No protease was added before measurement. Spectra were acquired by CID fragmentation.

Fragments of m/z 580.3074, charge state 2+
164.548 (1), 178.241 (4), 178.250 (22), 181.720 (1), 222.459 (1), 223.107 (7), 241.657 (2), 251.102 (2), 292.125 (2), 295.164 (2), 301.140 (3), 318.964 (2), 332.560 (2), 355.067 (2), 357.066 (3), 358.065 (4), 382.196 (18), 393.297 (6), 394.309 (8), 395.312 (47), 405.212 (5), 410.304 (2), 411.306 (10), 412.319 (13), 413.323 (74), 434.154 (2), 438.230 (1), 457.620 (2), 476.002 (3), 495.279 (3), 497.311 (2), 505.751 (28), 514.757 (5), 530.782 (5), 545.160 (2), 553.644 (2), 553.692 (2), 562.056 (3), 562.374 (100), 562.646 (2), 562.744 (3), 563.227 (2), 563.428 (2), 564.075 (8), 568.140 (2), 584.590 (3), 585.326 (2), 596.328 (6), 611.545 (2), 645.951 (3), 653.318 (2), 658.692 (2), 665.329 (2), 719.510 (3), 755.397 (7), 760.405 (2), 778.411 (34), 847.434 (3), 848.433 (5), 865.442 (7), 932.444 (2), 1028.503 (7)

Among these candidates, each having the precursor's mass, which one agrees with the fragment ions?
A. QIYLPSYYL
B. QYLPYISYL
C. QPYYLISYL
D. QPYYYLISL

Final answer: B, QYLPYISYL. Per candidate, the matched b and y ions number 5 for A, 10 for B, 7 for C and 1 for D.

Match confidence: very strong
Peak identities: 292.125 b_2; 295.164 y_2; 382.196 y_3; 405.212 b_3; 495.279 y_4; 665.329 b_5; 755.397 y_6; 760.405 b_6-H2O; 778.411 b_6; 847.434 b_7-H2O; 865.442 b_7; 1028.503 b_8